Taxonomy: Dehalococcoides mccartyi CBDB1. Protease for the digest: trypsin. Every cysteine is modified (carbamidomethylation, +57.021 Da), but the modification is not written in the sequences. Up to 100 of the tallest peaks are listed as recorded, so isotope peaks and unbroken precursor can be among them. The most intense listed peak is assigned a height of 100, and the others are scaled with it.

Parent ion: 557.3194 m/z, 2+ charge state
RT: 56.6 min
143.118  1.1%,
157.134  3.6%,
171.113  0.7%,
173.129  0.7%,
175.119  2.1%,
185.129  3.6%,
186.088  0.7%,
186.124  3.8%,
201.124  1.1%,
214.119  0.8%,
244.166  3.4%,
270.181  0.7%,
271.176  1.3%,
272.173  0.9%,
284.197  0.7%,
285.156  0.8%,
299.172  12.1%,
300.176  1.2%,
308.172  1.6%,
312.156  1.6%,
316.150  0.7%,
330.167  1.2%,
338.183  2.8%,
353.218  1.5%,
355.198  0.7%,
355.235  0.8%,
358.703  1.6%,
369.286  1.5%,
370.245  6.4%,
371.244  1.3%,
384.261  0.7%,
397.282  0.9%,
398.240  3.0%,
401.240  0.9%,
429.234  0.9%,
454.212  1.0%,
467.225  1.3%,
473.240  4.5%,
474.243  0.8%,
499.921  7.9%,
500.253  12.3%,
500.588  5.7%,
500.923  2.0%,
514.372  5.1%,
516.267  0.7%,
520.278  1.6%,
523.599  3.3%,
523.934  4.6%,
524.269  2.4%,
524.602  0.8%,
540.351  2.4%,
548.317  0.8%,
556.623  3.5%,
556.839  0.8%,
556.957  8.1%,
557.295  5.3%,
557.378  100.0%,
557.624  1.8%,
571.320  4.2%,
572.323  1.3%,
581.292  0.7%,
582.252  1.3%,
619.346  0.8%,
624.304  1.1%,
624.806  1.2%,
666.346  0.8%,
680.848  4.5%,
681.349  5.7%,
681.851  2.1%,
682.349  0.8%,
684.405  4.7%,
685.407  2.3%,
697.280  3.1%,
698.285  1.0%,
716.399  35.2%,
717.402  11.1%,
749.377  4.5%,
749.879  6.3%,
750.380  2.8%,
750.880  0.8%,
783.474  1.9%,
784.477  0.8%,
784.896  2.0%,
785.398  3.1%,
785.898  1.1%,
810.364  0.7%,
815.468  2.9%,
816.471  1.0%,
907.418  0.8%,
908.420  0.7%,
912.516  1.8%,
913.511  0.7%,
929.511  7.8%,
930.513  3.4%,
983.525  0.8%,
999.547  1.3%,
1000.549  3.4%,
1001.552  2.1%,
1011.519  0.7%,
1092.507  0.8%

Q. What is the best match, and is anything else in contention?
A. LANVPVFEPK 99%

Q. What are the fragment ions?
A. 157.13 a2, 185.13 b2, 244.17 y2, 271.18 a3, 285.16 internal ANV, 299.17 b3, 300.18 b3 isotope, 355.20 y3-H2O, 358.70 y6++, 370.25 a4, 398.24 b4, 473.24 internal PVFE, 474.24 internal PVFE isotope, 520.28 y4, 548.32 parent-H2O++, 619.35 y5, 716.40 y6, 717.40 y6 isotope, 815.47 y7, 816.47 y7 isotope, 929.51 y8, 930.51 y8 isotope, 983.53 y9-NH3, 1000.55 y9, 1001.55 y9 isotope
Likely co-fragmented peptide: VAHLRPSPLDDEYR, 3+, precursor 556.62. Ions: 171.11 b2, 175.12 y1, 308.17 b3, 338.18 y2, 467.23 y3, 582.25 y4, 697.28 y5, 810.36 y6, 907.42 y7